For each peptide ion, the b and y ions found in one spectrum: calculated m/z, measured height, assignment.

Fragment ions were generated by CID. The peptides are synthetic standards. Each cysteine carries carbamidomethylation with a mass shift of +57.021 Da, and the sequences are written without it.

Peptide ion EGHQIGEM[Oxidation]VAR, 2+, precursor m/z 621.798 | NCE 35
175.119 1 y1
187.071 1 b2
246.156 3 y2
283.140 1 b5++
311.155 1 y5++
324.130 9 b3
345.224 2 y3
376.172 1 b7++
396.208 1 y7++
449.690 1 b8++
452.189 15 b4
460.237 2 y8++
492.260 7 y4
499.224 1 b9++
528.766 100 y9++
534.743 1 b10++
557.277 28 y10++
565.273 28 b5
621.302 1 y5
622.294 1 b6
678.324 71 y6
751.337 4 b7
791.408 45 y7
898.372 1 b8
919.467 30 y8
997.441 2 b9
1056.526 1 y9
1068.478 4 b10
1113.547 1 y10

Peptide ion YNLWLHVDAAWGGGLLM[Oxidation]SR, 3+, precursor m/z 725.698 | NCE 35
261.639 3 y4++
262.151 6 y2
278.114 4 b2
318.181 3 y5++
346.692 2 y6++
375.202 5 y7++
391.198 3 b3
403.713 13 y8++
409.186 24 y3
414.214 2 b6++
496.753 38 y9++
521.261 2 b8++
522.270 59 y4
532.271 7 y10++
577.277 8 b4
592.298 17 b10++
625.303 13 y12++
635.354 15 y5
674.838 4 y13++
685.338 61 b11++
690.361 6 b5
692.376 27 y6
713.849 55 b12++
742.359 14 b13++
743.367 9 y14++
749.397 50 y7
770.870 23 b14++
799.909 6 y15++
806.419 100 y8
827.412 52 b15++
827.420 52 b6
883.954 18 b16++
926.488 3 b7
949.491 17 y17++
992.498 20 y9
1000.988 8 b18++
1006.512 6 y18++
1041.515 3 b8
1063.535 2 y10
1112.552 5 b9
1134.572 1 y11
1183.589 28 b10
1369.669 5 b11
1426.690 1 b12
1483.712 1 b13
1485.727 1 y14

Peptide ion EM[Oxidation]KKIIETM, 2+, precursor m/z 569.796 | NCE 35
251.106 88 y2
267.141 1 b4++
277.085 8 b2
367.709 2 y6++
380.149 28 y3
380.225 28 b6++
405.180 10 b3
431.757 15 y7++
444.747 11 b7++
493.233 12 y4
495.270 72 b8++
505.275 100 y8++
533.275 12 b4
606.317 6 y5
646.359 11 b5
734.412 32 y6
759.443 37 b6
862.507 23 y7
888.486 44 b7
989.534 11 b8

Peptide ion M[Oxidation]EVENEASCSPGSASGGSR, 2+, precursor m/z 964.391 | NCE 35
277.085 1 b2
319.172 1 y3
376.154 13 b3
376.194 13 y4
463.226 16 y5
505.196 6 b4
534.263 14 y6
555.236 1 y12++
619.239 2 b5
621.295 6 y7
655.276 1 y14++
678.317 6 y8
712.297 2 y15++
748.282 14 b6
775.369 100 y9
776.818 10 y16++
819.319 11 b7
826.352 6 y17++
862.401 62 y10
906.351 7 b8
1022.432 24 y11
1066.382 16 b9
1109.464 61 y12
1153.414 33 b10
1180.501 35 y13
1250.466 1 b11
1307.488 5 b12
1309.544 14 y14
1394.520 7 b13
1423.587 25 y15
1465.557 10 b14
1552.589 24 b15
1552.629 24 y16
1609.610 3 b16
1651.698 3 y17
1666.632 2 b17
1753.664 2 b18

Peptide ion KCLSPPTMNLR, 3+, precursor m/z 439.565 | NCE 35
175.119 5 y1
245.128 5 b4++
267.147 3 y4++
288.203 5 y2
289.133 4 b2
293.655 10 b5++
317.671 17 y5++
342.181 12 b6++
366.197 4 y6++
392.705 16 b7++
402.217 51 b3
402.246 51 y3
414.723 20 y7++
458.225 10 b8++
458.239 10 y8++
489.249 100 b4
514.781 4 y9++
515.246 3 b9++
533.286 13 y4
571.788 5 b10++
586.302 66 b5
594.797 5 y10++
634.334 21 y5
683.354 10 b6
731.387 7 y6
784.402 2 b7
828.440 1 y7
915.443 1 b8
915.472 1 y8
1028.556 1 y9
1029.486 1 b9

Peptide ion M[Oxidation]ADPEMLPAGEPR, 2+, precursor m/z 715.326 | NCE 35
219.080 8 b2
272.172 10 y2
313.666 1 y6++
334.107 19 b3
370.208 1 y7++
401.214 2 y3
431.159 1 b4
458.236 6 y4
500.250 1 y9++
529.273 2 y5
548.776 8 y10++
560.202 5 b5
606.290 8 y11++
626.326 100 y6
691.243 19 b6
739.410 26 y7
804.327 86 b7
870.450 12 y8
901.379 4 b8
972.417 8 b9
999.493 2 y9
1029.438 4 b10
1096.546 76 y10
1158.481 17 b11
1211.573 9 y11
1255.533 2 b12
1282.610 1 y12

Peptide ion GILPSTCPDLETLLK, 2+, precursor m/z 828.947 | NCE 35
260.197 1 y2
284.197 6 b3
373.281 1 y3
381.250 1 b4
416.245 1 y7++
464.771 1 y8++
468.282 1 b5
474.329 5 y4
544.786 1 y9++
569.329 6 b6
595.310 2 y10++
603.371 4 y5
638.826 1 y11++
716.455 7 y6
729.360 39 b7
743.895 70 y13++
800.437 1 y14++
928.535 100 y8
941.440 3 b9
1054.524 2 b10
1088.566 18 y9
1183.566 3 b11
1189.613 7 y10
1276.645 5 y11
1284.614 1 b12
1373.698 77 y12
1397.698 3 b13
1486.782 1 y13
1510.782 4 b14

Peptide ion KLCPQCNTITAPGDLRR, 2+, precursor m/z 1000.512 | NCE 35
331.220 1 y2
402.217 6 b3
444.304 54 y3
499.270 1 b4
550.315 1 y10++
558.270 1 b9++
559.331 2 y4
607.336 1 y11++
616.353 1 y5
627.328 4 b5
644.313 2 b11++
687.351 1 y12++
713.405 8 y6
721.350 2 b13++
751.381 1 y13++
784.442 4 y7
787.359 3 b6
799.907 30 y14++
835.405 1 b15++
879.922 24 y15++
885.490 4 y8
901.402 7 b7
913.456 10 b16++
936.464 22 y16++
1002.450 1 b8
1099.622 5 y10
1115.534 14 b9
1213.665 2 y11
1216.581 9 b10
1287.618 31 b11
1373.695 1 y12
1384.671 1 b12
1441.693 3 b13
1501.754 1 y13
1556.720 100 b14
1598.807 3 y14
1669.804 1 b15
1758.837 1 y15
1825.905 22 b16

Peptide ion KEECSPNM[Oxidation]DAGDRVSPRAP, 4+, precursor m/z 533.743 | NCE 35
172.108 1 y3++
187.108 1 y2
194.097 1 b3++
220.634 1 y4++
258.145 4 b2
261.493 1 y7+++
264.150 2 y5++
274.113 2 b4++
313.685 3 y6++
317.629 3 b5++
342.521 2 y10+++
343.209 3 y3
366.155 3 b6++
380.863 3 y11+++
387.187 11 b3
391.735 7 y7++
423.177 13 b7++
440.262 10 y4
449.249 8 y8++
467.889 12 y13+++
477.759 94 y9++
496.694 81 b8++
500.240 58 y14+++
513.278 100 y10++
527.294 8 y5
535.893 1 b14+++
547.218 16 b4
554.208 20 b9++
564.903 10 b15+++
570.791 89 y11++
582.595 10 y16+++
589.726 22 b10++
597.254 5 b16+++
618.237 4 b11++
625.609 12 y17+++
626.362 10 y6
634.250 69 b5
644.309 72 y12++
649.288 8 b17+++
668.623 8 y18+++
675.750 7 b12++
701.331 24 y13++
731.303 5 b6
749.857 25 y14++
753.801 1 b13++
782.463 1 y7
793.373 4 y15++
803.335 2 b14++
845.346 9 b7
873.388 1 y16++
895.378 3 b16++
897.490 2 y8
954.512 1 y9
973.428 1 b17++
992.381 1 b8
1002.431 1 y18++
1025.549 1 y10
1107.408 1 b9

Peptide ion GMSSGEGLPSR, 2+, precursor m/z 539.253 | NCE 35
175.119 3 y1
189.069 4 b2
262.151 3 y2
265.158 1 y5++
276.101 5 b3
329.680 1 y6++
358.190 1 y7++
359.204 100 y3
363.133 3 b4
420.155 2 b5
445.222 23 y9++
472.288 10 y4
510.743 4 y10++
529.309 50 y5
549.197 5 b6
606.219 3 b7
658.352 9 y6
715.373 18 y7
719.303 45 b8
802.405 13 y8
816.356 14 b9
889.437 22 y9
903.388 4 b10

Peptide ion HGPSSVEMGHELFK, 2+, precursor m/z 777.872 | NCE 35
292.140 1 b3
294.181 6 y2
379.172 1 b4
407.265 9 y3
413.182 1 b8++
431.218 1 y7++
441.692 1 b9++
466.204 2 b5
495.739 1 y8++
510.222 8 b10++
536.308 9 y4
545.273 1 y9++
565.273 9 b6
574.743 46 b11++
588.790 3 y10++
631.285 57 b12++
632.306 6 y11++
673.367 5 y5
680.832 42 y12++
694.315 15 b7
704.819 50 b13++
709.343 100 y13++
730.388 12 y6
825.356 7 b8
861.429 18 y7
882.377 7 b9
990.471 19 y8
1019.436 8 b10
1089.540 15 y9
1148.479 20 b11
1176.572 10 y10
1261.563 19 b12
1263.604 4 y11
1360.657 47 y12
1408.631 3 b13
1417.678 11 y13

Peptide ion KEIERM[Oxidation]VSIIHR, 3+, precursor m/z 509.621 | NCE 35
175.119 8 y1
186.118 1 b3++
213.135 1 y3++
258.145 1 b2
312.178 3 y2
313.193 2 y5++
362.727 1 y6++
371.229 3 b3
402.208 3 b6++
425.262 6 y3
451.742 6 b7++
495.258 10 b8++
500.271 100 b4
514.295 1 y8++
538.346 4 y4
551.800 2 b9++
578.816 6 y9++
608.342 2 b10++
625.378 4 y5
635.358 18 y10++
656.373 2 b5
676.871 7 b11++
699.880 34 y11++
724.446 1 y6
803.408 1 b6
871.482 1 y7
902.476 1 b7
989.508 1 b8
1215.677 1 b10

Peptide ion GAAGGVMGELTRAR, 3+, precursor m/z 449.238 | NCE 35
129.066 1 b2
175.119 1 y1
200.103 4 b3
246.156 1 y2
252.156 1 y4++
257.124 3 b4
308.698 1 y5++
314.146 2 b5
373.219 1 y6++
401.730 7 y7++
413.214 4 b6
467.250 12 y8++
503.305 1 y4
516.785 7 y9++
544.255 3 b7
545.295 14 y10++
573.806 34 y11++
586.298 1 b13++
601.276 1 b8
609.325 100 y12++
616.389 1 y5
644.843 1 y13++
730.319 1 b9
745.432 1 y6
802.453 1 y7
843.403 1 b10
944.451 1 b11